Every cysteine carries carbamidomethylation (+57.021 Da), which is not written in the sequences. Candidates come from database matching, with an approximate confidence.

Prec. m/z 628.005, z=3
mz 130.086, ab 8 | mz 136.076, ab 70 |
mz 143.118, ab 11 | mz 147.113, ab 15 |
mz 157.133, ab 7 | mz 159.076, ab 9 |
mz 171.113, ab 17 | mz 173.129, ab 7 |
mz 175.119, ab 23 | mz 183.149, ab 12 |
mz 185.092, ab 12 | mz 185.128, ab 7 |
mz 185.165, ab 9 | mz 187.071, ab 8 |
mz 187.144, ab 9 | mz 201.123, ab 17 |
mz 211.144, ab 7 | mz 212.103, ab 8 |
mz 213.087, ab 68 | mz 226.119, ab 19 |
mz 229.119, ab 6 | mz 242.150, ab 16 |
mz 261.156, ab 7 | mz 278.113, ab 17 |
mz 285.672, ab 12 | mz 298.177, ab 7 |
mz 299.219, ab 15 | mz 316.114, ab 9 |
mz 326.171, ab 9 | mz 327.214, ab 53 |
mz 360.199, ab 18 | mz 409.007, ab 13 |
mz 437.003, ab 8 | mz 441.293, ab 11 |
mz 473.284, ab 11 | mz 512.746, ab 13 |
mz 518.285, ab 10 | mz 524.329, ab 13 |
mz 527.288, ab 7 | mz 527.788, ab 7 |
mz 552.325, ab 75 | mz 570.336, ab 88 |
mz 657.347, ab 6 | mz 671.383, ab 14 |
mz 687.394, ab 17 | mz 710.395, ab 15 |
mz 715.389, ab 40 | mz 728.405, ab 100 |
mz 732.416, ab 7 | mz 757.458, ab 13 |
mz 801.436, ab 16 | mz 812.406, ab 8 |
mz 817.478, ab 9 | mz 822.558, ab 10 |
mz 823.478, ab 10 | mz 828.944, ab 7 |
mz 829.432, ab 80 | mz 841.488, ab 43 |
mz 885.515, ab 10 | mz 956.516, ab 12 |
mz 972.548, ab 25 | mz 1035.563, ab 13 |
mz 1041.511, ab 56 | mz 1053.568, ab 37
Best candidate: RGIPQYNPDIGTPLGQR, near certain
Chemical formula: C82H132N26O25
Matched intensity: 83%
Cleavages seen: 12 of 16
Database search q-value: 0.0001
From protein: Methyl-coenzyme M reductase subunit alpha (mcrA, O27232)
Position in protein: 51-67
Taxon: Methanothermobacter thermautotrophicus
Identified fragments: imm(Y) at 136.076, internal-GI-CO at 143.118, internal-GT at 159.076, internal-GI at 171.113, y1 at 175.119, internal-IP-CO at 183.149, internal-PD-CO at 185.092, internal-DI-CO at 201.123, internal-IP at 211.144, internal-NP at 212.103, internal-PD at 213.087, internal-PQ at 226.119, internal-DI at 229.119, internal-YN at 278.113, y5 2+ at 285.672, a3 at 299.219, internal-PDI at 326.171, b3 at 327.214, y3 at 360.199, y4 at 473.284, b9-NH3 2+ at 512.746, y10-H2O 2+ at 518.285, a5 at 524.329, y10 2+ at 527.288, y10 2+ isotope at 527.788, b5 at 552.325, y5 at 570.336, y6 at 671.383, a6 at 687.394, y7-H2O at 710.395, b6 at 715.389, y7 at 728.405, a7 at 801.436, b7-NH3 at 812.406, y8-H2O at 823.478, b7 at 829.432, y8 at 841.488, y9 at 956.516, y10-H2O at 1035.563, b9 at 1041.511, y10 at 1053.568

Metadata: Digestion of the proteins employed trypsin. MS2 spectra: HCD, acquired on Q Exactive.